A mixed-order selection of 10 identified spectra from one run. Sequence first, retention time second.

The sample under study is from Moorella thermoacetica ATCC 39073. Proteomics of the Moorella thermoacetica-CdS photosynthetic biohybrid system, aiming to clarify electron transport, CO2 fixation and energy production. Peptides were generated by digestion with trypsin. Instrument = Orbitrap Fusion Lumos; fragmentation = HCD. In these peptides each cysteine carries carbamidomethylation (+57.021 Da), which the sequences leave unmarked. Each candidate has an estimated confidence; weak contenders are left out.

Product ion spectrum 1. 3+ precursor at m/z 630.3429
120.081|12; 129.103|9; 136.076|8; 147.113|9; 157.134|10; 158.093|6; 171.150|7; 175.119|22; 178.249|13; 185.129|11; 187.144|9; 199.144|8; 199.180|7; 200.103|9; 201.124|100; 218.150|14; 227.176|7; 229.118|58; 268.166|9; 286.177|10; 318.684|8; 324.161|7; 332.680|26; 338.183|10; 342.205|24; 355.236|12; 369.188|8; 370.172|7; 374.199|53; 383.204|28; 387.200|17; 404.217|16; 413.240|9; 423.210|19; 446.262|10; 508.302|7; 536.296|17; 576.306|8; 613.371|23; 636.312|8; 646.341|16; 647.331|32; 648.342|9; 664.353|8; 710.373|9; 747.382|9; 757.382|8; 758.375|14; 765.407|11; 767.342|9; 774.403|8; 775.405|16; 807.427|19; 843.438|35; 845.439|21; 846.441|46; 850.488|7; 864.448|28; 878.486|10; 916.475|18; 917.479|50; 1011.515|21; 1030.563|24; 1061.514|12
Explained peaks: 120.081 is F immonium | 129.103 is y1-H2O | 136.076 is Y immonium | 147.113 is y1 | 332.680 is b5 2+ | 374.199 is b6-H2O 2+ | 383.204 is b6 2+ | 404.217 is y7 2+ | 423.210 is b3 | 508.302 is a4 | 536.296 is b4 | 646.341 is b5-H2O | 647.331 is b5-NH3 | 664.353 is b5 | 710.373 is y6 | 765.407 is b6 | 807.427 is y7 | 846.441 is y8-H2O | 850.488 is a7 | 864.448 is y8 | 878.486 is b7 | 1011.515 is y9
Suggested sequence: REHLQTLFGPGYELTK
Conf.: fairly high
Runners-up: -
RT: 58.9 min

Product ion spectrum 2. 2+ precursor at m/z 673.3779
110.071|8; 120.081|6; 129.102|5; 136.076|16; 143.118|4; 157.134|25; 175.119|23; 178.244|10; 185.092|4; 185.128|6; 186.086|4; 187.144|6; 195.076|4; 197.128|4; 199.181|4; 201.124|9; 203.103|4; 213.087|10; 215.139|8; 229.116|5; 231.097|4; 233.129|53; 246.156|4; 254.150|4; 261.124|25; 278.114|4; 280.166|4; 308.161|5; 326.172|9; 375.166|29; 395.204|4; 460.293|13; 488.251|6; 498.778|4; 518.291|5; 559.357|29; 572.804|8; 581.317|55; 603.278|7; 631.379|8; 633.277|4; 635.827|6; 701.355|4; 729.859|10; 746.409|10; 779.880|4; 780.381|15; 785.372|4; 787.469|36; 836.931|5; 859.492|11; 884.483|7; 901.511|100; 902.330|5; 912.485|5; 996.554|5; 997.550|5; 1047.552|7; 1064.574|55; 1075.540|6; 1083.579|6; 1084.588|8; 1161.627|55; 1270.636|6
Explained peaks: 136.076 is Y immonium | 157.134 is a2 | 175.119 is y1 | 185.128 is b2 | 187.144 is int TL-CO | 197.128 is int TL-H2O | 201.124 is int VT | 215.139 is int TL | 233.129 is int PY-CO | 246.156 is y2 | 261.124 is int PY | 278.114 is int YN | 375.166 is int PYN | 460.293 is y4 | 488.251 is int LPYN | 559.357 is y5 | 572.804 is y10-NH3 2+ | 581.317 is y10 2+ | 603.278 is int PYNLD | 787.469 is y7 | 884.483 is y8-NH3 | 901.511 is y8 | 1047.552 is y9-NH3 | 1064.574 is y9 | 1083.579 is b10-NH3 | 1084.588 is b10-NH3 isotope | 1161.627 is y10
Suggested sequence: ALPYNLDVTLAR
Conf.: high
Runners-up: -
RT: 83.1 min

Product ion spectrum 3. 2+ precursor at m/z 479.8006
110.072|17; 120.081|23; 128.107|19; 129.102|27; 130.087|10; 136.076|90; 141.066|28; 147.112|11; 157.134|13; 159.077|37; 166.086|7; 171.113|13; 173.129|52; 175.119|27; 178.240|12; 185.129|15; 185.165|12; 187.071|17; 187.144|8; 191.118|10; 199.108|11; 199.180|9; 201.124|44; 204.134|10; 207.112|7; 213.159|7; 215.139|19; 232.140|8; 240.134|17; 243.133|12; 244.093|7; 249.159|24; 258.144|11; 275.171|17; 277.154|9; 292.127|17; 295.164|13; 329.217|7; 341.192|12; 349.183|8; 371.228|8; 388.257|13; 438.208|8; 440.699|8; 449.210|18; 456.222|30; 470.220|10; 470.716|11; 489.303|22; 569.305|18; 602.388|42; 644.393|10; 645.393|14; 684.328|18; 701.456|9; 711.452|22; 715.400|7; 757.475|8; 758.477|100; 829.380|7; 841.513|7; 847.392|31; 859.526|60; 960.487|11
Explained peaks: 129.102 is y1-H2O | 130.087 is y1-NH3 | 147.112 is y1 | 173.129 is a2 | 201.124 is b2 | 204.134 is y2 | 240.134 is b3-H2O | 258.144 is b3 | 275.171 is y3 | 371.228 is y4-NH3 | 388.257 is y4 | 489.303 is y5 | 602.388 is y6 | 701.456 is y7 | 758.477 is y8 | 841.513 is y9-H2O | 859.526 is y9
Suggested sequence: VTGVLTLAGK
Conf.: high
Runners-up: -
RT: 45.0 min

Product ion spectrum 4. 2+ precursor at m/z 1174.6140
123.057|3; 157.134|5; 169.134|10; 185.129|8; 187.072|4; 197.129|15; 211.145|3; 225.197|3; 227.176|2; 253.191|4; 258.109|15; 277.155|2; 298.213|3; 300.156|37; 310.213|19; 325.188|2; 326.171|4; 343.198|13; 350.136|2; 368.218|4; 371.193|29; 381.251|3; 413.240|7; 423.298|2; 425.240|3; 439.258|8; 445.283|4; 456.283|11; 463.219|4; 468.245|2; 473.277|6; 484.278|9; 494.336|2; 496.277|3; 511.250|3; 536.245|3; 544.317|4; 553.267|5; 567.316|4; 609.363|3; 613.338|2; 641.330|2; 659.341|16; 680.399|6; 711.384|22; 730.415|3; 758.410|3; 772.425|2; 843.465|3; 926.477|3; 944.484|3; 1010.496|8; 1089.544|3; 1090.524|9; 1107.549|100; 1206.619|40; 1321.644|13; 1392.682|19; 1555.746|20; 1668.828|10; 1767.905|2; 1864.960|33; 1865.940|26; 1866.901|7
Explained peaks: 157.134 is a2 | 169.134 is int PV-CO | 185.129 is b2 | 187.072 is int AD | 197.129 is int PV | 211.145 is int LP | 258.109 is int ADA | 277.155 is int LY | 300.156 is b3 | 310.213 is int LPV | 343.198 is a4 | 350.136 is int YAD | 371.193 is b4 | 381.251 is int ALPV | 423.298 is int LPVL | 456.283 is a5 | 463.219 is int LYAD | 473.277 is int PVLY | 484.278 is b5 | 544.317 is int PVLYA | 659.341 is int PVLYAD | 680.399 is b7 | 711.384 is y5 | 1010.496 is y8 | 1089.544 is y9-H2O | 1090.524 is y9-NH3 | 1107.549 is y9 | 1206.619 is y10 | 1321.644 is y11 | 1392.682 is y12 | 1555.746 is y13 | 1668.828 is y14 | 1767.905 is y15 | 1864.960 is y16
Suggested sequence: LADALPVLYADVPPSDRPLYY
Conf.: high
Runners-up: -
RT: 104.9 min

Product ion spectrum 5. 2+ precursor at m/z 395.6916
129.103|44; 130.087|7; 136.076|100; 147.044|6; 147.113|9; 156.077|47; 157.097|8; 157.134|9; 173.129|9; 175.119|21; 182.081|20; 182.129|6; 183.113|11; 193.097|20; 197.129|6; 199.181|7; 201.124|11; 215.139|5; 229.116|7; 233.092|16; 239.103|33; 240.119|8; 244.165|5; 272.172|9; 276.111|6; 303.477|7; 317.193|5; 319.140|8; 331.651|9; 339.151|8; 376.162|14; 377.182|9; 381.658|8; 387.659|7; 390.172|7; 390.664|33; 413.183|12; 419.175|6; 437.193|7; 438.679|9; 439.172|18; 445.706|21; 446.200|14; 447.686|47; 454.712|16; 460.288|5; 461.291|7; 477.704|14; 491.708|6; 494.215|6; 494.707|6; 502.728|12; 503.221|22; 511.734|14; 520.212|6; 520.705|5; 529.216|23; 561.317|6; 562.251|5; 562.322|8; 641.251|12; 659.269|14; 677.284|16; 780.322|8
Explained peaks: 136.076 is Y immonium | 156.077 is y1 | 201.124 is a2 | 229.116 is b2 | 319.140 is y2 | 339.151 is y6 2+ | 376.162 is y3 | 562.251 is y5 | 659.269 is y6-H2O | 677.284 is y6
Suggested sequence: IDSVGYH
Conf.: fairly high
Runners-up: -
RT: 20.6 min

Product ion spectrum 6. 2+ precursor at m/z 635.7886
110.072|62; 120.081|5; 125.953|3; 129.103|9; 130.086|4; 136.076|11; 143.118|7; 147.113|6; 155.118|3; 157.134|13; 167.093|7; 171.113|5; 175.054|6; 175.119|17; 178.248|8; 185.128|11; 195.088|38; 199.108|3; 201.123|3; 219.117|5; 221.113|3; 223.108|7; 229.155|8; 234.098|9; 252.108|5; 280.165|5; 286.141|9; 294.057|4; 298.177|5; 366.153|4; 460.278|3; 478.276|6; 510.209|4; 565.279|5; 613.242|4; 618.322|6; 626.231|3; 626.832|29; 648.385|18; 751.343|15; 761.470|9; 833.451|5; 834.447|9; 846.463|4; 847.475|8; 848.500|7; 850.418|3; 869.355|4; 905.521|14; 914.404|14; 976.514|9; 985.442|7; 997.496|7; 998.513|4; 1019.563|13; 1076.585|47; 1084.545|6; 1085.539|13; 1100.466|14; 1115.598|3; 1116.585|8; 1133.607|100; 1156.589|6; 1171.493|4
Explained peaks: 136.076 is Y immonium | 143.118 is a2 | 171.113 is b2 | 175.119 is y1 | 286.141 is b3 | 565.279 is y5 | 751.343 is y7 | 914.404 is y8 | 985.442 is y9 | 1100.466 is y10 | 1171.493 is y11
Suggested sequence: VADAYDAMTSAR
Conf.: high
Runners-up: -
RT: 41.3 min

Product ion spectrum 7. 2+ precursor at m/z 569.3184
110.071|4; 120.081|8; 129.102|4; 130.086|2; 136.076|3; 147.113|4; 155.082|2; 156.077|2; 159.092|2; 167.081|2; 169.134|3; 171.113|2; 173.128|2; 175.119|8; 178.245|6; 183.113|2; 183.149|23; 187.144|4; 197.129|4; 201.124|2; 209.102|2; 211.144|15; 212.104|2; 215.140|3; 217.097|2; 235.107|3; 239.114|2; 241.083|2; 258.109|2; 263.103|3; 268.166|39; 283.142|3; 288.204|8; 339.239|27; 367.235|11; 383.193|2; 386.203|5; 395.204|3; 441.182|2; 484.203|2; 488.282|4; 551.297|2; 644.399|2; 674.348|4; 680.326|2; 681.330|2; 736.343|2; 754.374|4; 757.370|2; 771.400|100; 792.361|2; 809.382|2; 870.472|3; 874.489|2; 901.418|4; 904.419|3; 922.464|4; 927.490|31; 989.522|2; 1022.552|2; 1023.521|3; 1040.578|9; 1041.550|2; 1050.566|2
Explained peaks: 155.082 is int PG | 169.134 is int VP-CO | 171.113 is int LG | 175.119 is y1 | 183.149 is a2 | 197.129 is int VP | 211.144 is b2 | 258.109 is int GEA | 268.166 is b3 | 288.204 is y2 | 339.239 is a4 | 367.235 is b4 | 383.193 is int VPGE | 386.203 is y7 2+ | 484.203 is int PGEAE | 488.282 is y4 | 674.348 is y6 | 754.374 is y7-NH3 | 771.400 is y7 | 870.472 is y8 | 927.490 is y9 | 1040.578 is y10
Suggested sequence: PLGVPGEAELR
Conf.: high
Runners-up: -
RT: 52.3 min

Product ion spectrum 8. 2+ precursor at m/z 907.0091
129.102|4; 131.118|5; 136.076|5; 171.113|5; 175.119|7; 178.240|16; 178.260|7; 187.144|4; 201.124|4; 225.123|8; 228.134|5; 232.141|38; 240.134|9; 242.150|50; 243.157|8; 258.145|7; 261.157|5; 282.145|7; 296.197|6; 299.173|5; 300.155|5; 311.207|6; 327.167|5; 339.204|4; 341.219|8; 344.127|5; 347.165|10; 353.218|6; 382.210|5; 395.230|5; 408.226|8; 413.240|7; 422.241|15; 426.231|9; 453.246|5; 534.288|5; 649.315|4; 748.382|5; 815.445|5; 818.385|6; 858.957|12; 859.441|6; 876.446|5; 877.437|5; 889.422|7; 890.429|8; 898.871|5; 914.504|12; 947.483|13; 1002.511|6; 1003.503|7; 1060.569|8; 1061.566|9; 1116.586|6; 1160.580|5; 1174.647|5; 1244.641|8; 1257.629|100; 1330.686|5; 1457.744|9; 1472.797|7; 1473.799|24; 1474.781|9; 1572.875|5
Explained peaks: 129.102 is y1-H2O | 225.123 is b2-NH3 | 242.150 is b2 | 261.157 is y3 | 341.219 is b3 | 534.288 is y6 | 649.315 is y7 | 748.382 is y8 | 876.446 is y9 | 947.483 is y10 | 1060.569 is y11 | 1061.566 is y11 isotope | 1472.797 is y15
Suggested sequence: IQVPTTLLAQVDSSVGGK
Conf.: high
Runners-up: -
RT: 93.0 min

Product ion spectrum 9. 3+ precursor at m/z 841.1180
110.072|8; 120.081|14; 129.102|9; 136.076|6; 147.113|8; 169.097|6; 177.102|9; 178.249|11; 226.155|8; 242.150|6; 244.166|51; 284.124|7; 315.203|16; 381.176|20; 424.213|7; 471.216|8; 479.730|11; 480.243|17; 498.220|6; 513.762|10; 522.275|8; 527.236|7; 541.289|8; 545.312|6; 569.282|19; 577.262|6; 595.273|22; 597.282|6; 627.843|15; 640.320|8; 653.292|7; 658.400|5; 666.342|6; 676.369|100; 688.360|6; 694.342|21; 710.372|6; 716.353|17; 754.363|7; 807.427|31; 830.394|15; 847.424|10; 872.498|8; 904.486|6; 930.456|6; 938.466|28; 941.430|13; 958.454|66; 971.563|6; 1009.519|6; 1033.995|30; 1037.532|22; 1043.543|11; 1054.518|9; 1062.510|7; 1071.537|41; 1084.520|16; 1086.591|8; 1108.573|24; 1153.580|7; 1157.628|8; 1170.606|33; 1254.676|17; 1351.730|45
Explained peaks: 110.072 is H immonium | 120.081 is F immonium | 129.102 is y1-H2O | 147.113 is y1 | 169.097 is int PA | 177.102 is a2 | 226.155 is y2-H2O | 242.150 is int QI | 244.166 is y2 | 284.124 is int PAD | 315.203 is y3 | 381.176 is int PPAD | 471.216 is b8-NH3 2+ | 479.730 is b8 2+ | 480.243 is int PPADV | 498.220 is int PADVD | 527.236 is int HFNQ | 541.289 is a5 | 545.312 is y5 | 569.282 is b5 | 595.273 is int PPADVD | 627.843 is y12 2+ | 658.400 is y6 | 676.369 is y13 2+ | 688.360 is a6 | 716.353 is b6 | 830.394 is b7 | 872.498 is y8 | 930.456 is a8 | 941.430 is b8-NH3 | 958.454 is b8 | 971.563 is y9 | 1043.543 is a9 | 1071.537 is b9 | 1086.591 is y10 | 1153.580 is b10-NH3 | 1157.628 is y11 | 1170.606 is b10 | 1254.676 is y12 | 1351.730 is y13
Suggested sequence: GFNIHFNQIVPPADVDVIMVAPK
Conf.: high
Runners-up: -
RT: 103.5 min

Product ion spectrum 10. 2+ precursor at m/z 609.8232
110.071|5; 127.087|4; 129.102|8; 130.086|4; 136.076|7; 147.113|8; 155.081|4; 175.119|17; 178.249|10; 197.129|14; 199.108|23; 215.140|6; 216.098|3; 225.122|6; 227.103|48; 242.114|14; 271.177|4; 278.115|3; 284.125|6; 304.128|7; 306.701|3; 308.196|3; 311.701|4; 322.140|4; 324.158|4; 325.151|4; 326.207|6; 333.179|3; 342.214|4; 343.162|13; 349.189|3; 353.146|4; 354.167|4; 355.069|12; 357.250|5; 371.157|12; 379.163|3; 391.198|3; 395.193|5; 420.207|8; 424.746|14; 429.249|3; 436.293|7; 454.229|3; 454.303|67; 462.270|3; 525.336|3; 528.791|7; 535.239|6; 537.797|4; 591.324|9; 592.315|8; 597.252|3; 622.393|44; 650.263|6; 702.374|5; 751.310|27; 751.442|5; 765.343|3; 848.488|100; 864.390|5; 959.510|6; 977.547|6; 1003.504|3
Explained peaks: 127.087 is int GP-CO | 129.102 is y1-H2O | 130.086 is y1-NH3 | 147.113 is y1 | 155.081 is int GP | 199.108 is int PE-CO | 227.103 is int PE | 242.114 is b3 | 284.125 is int GPE | 308.196 is int PPL | 311.701 is y6 2+ | 324.158 is int PEP | 343.162 is a4 | 353.146 is b4-H2O | 357.250 is y3 | 371.157 is b4 | 395.193 is int PEPA | 424.746 is y8 2+ | 436.293 is y4-H2O | 454.303 is y4 | 525.336 is y5 | 528.791 is y10-H2O 2+ | 537.797 is y10 2+ | 597.252 is b6 | 622.393 is y6 | 751.442 is y7 | 765.343 is b8 | 848.488 is y8
Suggested sequence: SGPEPEPAPPLK
Conf.: high
Runners-up: -
RT: 28.5 min